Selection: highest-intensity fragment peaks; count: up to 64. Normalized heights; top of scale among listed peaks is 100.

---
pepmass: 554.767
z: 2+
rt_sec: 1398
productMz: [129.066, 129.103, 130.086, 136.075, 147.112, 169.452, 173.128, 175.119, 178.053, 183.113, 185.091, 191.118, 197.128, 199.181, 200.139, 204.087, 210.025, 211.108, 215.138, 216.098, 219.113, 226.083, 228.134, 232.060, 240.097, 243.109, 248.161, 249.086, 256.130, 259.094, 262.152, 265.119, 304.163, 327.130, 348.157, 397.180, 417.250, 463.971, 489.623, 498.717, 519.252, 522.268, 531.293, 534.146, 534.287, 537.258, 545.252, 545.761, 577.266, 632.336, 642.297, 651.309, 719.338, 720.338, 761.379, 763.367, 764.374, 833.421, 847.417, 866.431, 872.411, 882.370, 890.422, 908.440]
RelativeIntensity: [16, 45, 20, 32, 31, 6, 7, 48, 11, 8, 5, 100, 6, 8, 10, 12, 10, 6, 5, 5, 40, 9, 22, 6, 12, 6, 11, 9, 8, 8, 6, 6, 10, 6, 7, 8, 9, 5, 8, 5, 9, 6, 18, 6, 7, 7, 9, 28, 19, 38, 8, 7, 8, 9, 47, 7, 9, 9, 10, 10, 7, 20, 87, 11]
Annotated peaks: 175.119 y1+ +R, 304.163 y2+ +E, 417.250 y3+ +I, 531.293 y4+ +N, 632.336 y5+ +T, 761.379 y6+ +E, 890.422 y7+ +E, 519.252 y8++ +F, 219.113 b2+ +AF, 348.157 b3+ +E, 872.411 y7-H2O+, 191.118 a2+, 545.761 parent-H2O++, 200.139 int(NI-CO), 216.098 int(TN), 228.134 int(NI), 259.094 int(EE)
Peptide call: AFEETNIER - 0.99
Formula: C47H73N13O18
Monoisotopic mass: 1107.5197 Da
From protein: Dynein light chain, cytoplasmic (dlcB, Q86A88)
Position in protein: 30-38
Taxon: Dictyostelium discoideum
Measured neutral mass: 1107.519 Da

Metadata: The sample originates from Dictyostelium discoideum. Experimental condition: strain: AX3; genotype: wild type; treatment: immunoprecipitation with anti-O-Ser-fucose antibody; extract: anti-FOS immunoprecipitate. Digestion protease: trypsin. Precursors were fragmented using HCD; instrument: Q Exactive Plus.